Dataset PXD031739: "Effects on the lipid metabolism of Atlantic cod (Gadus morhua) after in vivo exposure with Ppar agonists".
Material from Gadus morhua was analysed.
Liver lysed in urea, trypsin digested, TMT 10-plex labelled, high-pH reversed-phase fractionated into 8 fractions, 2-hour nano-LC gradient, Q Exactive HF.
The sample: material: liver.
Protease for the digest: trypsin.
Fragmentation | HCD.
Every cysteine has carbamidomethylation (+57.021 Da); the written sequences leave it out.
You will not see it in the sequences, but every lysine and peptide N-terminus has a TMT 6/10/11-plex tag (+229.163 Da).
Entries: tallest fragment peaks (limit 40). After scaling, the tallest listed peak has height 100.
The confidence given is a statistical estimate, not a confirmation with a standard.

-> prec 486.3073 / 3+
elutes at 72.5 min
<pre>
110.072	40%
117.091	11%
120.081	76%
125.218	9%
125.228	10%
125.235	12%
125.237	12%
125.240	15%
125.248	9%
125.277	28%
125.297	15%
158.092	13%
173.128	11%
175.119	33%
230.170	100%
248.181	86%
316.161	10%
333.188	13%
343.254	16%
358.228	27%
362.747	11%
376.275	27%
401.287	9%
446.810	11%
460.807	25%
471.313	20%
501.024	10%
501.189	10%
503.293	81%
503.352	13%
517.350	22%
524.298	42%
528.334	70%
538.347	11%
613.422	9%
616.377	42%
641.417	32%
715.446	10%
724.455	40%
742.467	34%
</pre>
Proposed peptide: QLGITVLGIGTR (confidence 99%)
Precursor mass error: +1.7 ppm | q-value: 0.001 | Order taken from the database: G8-I9, G10-T11
Peaks accounted for: y1-NH3 (158.092); y1 (175.119); cleaved tag (230.170); y3-NH3 (316.161); y3 (333.188); b1 (358.228); b2 (471.313); y5 (503.293); b3 (528.334); a4 (613.422); y6 (616.377); b4 (641.417); y7 (715.446); b5-H2O (724.455); b5 (742.467)